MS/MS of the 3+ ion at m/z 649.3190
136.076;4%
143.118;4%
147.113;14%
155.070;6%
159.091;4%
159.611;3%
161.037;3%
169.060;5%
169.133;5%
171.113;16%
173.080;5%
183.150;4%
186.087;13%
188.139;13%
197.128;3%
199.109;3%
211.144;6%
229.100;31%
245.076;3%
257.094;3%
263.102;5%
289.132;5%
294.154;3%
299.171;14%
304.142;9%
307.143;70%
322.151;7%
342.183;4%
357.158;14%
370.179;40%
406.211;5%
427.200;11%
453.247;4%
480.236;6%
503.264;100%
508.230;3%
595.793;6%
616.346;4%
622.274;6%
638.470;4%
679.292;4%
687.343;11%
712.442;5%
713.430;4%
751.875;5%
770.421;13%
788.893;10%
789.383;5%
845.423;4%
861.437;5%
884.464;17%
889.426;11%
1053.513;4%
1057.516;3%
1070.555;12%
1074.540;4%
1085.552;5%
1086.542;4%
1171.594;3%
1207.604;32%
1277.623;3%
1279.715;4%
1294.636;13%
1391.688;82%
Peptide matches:
1. C[Pyro-carbamidomethyl]ILGQPSHWNGPLPVC[Carbamidomethyl]K [likely, 75%]
Observed mass: 1944.935 Da
Fragment assignments:
143.118 internal LG-CO
147.113 y1
159.091 imm W
169.133 internal PV-CO
171.113 internal LG
183.150 internal PL-CO
186.087 internal GQ
197.128 internal PV
211.144 internal PL
229.100 a2
257.094 b2
289.132 y2-H2O
299.171 internal LGQ
304.142 internal PSH-H2O
307.143 y2
322.151 internal PSH
342.183 a3
357.158 internal PVC[Carbamidomethyl]
370.179 b3
406.211 y3
427.200 b4
503.264 y4
508.230 internal PSHW
595.793 y10-NH3++
616.346 y5
622.274 internal PSHWN
679.292 internal PSHWNG
687.343 y12-H2O++
770.421 y7
788.893 y14++
845.423 y15++
884.464 y8
1053.513 y9-NH3
1207.604 y10
1294.636 y11
1391.688 y12

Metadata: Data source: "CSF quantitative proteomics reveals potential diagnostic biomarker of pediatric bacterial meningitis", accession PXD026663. The sample was obtained from Homo sapiens. Sample details: material: cerebrospinal fluid. The protein sample was treated with trypsin for digestion. Instrument of acquisition: Q Exactive. Multiply charged fragments may be listed at their singly charged m/z, since the data were charge-deconvoluted.